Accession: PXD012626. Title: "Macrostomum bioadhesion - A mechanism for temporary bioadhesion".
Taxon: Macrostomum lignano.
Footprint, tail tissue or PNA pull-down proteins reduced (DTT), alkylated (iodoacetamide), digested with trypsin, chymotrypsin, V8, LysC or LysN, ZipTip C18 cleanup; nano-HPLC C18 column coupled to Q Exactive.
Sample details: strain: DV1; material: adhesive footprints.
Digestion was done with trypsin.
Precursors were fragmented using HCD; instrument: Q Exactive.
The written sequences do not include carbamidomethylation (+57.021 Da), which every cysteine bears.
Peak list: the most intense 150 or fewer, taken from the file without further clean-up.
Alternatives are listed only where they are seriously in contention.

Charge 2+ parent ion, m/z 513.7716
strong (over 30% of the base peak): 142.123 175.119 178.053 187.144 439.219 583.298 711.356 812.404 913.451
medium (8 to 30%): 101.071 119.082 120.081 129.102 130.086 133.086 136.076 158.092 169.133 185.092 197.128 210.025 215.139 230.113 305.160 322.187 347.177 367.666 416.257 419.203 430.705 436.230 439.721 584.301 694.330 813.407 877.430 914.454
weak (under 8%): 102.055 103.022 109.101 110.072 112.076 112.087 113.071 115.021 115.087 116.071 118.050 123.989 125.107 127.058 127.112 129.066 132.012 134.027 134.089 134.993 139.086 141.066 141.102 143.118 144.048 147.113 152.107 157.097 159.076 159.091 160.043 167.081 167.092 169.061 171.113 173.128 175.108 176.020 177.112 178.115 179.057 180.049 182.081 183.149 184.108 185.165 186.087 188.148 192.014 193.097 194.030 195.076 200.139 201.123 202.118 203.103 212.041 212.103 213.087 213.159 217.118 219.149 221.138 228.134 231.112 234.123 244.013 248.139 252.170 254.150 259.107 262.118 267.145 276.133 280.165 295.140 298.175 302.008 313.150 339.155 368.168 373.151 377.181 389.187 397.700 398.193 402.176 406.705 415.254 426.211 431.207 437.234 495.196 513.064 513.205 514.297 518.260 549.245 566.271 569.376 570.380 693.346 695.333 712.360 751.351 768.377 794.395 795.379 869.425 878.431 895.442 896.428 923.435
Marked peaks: 175.119 y1, 322.187 y2, 436.230 y3, 583.298 y4, 711.356 y5, 812.404 y6, 406.705 y6²⁺, 913.451 y7, 215.139 b2, 158.092 y1-NH3, 305.160 y2-NH3, 419.203 y3-NH3, 566.271 y4-NH3, 694.330 y5-NH3, 794.395 y6-H2O, 795.379 y6-NH3, 397.700 y6-H2O²⁺, 398.193 y6-NH3²⁺, 895.442 y7-H2O, 896.428 y7-NH3, 197.128 b2-H2O, 298.175 b3-H2O, 187.144 a2, 175.108 internal TT-CO, 185.092 internal TT-H2O, 202.118 internal TQ-CO, 203.103 internal TT, 212.103 internal TQ-H2O, 230.113 internal TQ, 234.123 internal FN-CO, 248.139 internal QF-CO, 262.118 internal FN, 276.133 internal QF, 377.181 internal TQF, 101.071 imm Q, 112.087 imm R-NH3, 120.081 imm F, 188.148 a2 iso1, 437.234 y3 iso1, 584.301 y4 iso1, 695.333 y5-NH3 iso1, 712.360 y5 iso1, 813.407 y6 iso1, 914.454 y7 iso1
Best hit: ITTQFNFR
Chance of being right: 0.99
Chemical formula: C47H71N13O13
Calculated mass: 1025.5294 Da
Error: -0.8 ppm
Intensity explained: 55%
Cleavages seen: 7 of 7
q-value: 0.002
Residues whose order the peaks leave open: none